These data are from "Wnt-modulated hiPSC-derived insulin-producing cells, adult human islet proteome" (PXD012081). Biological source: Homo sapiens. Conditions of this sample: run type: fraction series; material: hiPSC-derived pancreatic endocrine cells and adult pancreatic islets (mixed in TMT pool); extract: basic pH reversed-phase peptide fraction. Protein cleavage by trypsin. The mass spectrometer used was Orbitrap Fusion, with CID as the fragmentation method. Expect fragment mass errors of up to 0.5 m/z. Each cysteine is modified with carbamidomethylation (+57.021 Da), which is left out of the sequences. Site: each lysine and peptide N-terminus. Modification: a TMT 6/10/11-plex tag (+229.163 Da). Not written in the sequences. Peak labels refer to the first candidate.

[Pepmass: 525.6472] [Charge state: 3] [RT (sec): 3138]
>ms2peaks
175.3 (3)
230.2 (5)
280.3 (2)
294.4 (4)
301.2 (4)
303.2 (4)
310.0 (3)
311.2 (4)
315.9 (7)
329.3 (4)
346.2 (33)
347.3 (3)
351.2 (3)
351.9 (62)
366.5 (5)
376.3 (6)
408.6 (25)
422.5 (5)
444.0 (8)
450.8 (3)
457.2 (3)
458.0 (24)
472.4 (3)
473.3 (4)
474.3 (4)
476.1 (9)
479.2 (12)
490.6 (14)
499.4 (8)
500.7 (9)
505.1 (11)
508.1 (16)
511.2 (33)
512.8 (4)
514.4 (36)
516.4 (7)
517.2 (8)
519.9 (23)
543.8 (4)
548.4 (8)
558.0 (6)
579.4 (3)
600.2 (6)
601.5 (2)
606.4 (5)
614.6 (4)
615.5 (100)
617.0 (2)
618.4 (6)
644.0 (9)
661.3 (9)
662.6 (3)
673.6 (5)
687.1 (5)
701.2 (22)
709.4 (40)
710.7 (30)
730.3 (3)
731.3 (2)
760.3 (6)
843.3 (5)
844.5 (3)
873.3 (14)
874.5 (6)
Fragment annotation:
346.2	y_3
351.9	b_2^2
408.6	b_3^2
458.0	b_4^2
514.4	b_5^2
519.9	parent-H2O^3
548.4	y_5
558.0	b_6^2
615.5	b_7^2
644.0	b_8^2
661.3	y_6
701.2	b_9^2
760.3	y_7
873.3	y_8
874.5	y_8+i
Possible peptides:
#1 KDLVLSDGNR (99%)
Modified residues: only the fixed ones; Calculated mass: 1573.9194 Da; Precursor error: +0.3 ppm; Intensity explained: 52%; Backbone bonds with an ion: 8 of 9; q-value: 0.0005